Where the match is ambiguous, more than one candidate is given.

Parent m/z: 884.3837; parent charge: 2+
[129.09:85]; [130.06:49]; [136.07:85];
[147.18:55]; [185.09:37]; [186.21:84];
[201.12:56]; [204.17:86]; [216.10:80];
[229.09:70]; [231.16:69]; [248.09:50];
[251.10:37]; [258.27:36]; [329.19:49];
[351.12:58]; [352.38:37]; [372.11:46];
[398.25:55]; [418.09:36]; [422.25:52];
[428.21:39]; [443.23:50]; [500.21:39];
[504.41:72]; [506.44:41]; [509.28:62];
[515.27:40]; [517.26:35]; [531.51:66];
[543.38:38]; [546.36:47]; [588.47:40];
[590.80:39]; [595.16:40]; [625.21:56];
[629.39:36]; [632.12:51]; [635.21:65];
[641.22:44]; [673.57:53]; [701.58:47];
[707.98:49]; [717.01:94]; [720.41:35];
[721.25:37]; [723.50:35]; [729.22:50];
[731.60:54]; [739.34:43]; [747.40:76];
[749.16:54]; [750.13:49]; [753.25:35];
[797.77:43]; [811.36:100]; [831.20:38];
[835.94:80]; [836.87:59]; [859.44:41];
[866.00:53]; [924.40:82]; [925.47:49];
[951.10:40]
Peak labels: [(147.18, "y1 +K"), (204.17, "y2 +G"), (351.12, "y3 +F"), (422.25, "y4 +A"), (509.28, "y5 +S"), (811.36, "y9"), (924.40, "y10 +I"), (531.51, "y11++ +H"), (129.09, "y1-H2O"), (859.44, "b7-H3PO4"), (517.26, "b9-H3PO4++"), (248.09, "a2"), (136.07, "imm. Y"), (925.47, "y10 isotope")]
Call: QFSYT[Phospho]HICAGASAFGK
Certainty: 45%
Also possible: QFS[Phospho]YTHICAGASAFGK 40%; QFSY[Phospho]THICAGASAFGK 10%
Localization is not certain.
Protein's organism: Rattus norvegicus
Precursor neutral mass: 1766.753 Da

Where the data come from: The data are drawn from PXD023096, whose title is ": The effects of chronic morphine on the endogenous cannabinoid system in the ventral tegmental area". The sample derives from Rattus norvegicus. Sample details: strain: Sprague Dawley; material: ventral tegmental area tissue; extract: RIPA lysate, SDS-PAGE in-gel trypsin digest. Instrument of acquisition: Orbitrap Fusion Lumos. MS2 resolution: low (0.5 m/z tolerance).